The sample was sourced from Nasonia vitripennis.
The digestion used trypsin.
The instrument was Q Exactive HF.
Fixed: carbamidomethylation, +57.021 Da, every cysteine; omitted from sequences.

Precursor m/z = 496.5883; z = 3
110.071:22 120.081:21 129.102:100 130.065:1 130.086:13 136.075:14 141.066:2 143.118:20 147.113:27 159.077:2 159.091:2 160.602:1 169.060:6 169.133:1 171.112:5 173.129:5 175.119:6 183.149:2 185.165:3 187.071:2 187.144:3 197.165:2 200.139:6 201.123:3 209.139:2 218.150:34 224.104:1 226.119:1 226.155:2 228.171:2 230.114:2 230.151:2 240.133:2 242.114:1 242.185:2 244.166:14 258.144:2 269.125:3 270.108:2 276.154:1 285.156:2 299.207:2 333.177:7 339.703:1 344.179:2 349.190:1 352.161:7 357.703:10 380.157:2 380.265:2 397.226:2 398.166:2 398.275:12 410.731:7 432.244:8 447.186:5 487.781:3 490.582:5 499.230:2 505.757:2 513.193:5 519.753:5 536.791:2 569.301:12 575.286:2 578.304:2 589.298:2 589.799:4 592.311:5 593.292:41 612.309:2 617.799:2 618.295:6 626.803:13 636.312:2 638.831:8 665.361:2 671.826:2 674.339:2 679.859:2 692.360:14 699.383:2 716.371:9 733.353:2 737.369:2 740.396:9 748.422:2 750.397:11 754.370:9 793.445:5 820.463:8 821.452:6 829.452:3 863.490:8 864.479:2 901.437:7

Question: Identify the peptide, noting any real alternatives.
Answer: EGTQDKIFHVDAK, confident

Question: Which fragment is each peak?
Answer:
- 129.102: y(1)-18
- 218.150: y(2)
- 147.113: y(1)
- 110.071: immonium H
- 120.081: immonium F
- 130.086: y(1)-17
- 626.803: b(11)-18^2
- 569.301: y(5)
- 716.371: y(6)
- 754.370: b(7)-18
- 432.244: y(4)
- 352.161: int HVD
- 333.177: y(3)
- 901.437: b(8)-18
- 200.139: y(2)-18
- 169.060: b(2)-18
- 490.582: p-18^3
- 592.311: y(10)-17^2
- 519.753: b(9)-18^2
- 513.193: b(5)-18
- 829.452: y(7)
- 201.123: y(2)-17
- 536.791: y(9)^2
- 187.071: b(2)
- 679.859: y(12)^2
- 159.077: a(2)
- 398.166: b(4)-18
- 285.156: y(5)^2
- 270.108: b(3)-18
- 499.230: int FHVD
- 276.154: y(5)-18^2
Looks chimeric with: GIKVPGYEK, charge 2, m/z 495.78; its peaks: b(2) 171.112, b(3) 299.207, b(4) 398.275, y(5) 593.292, y(6) 692.360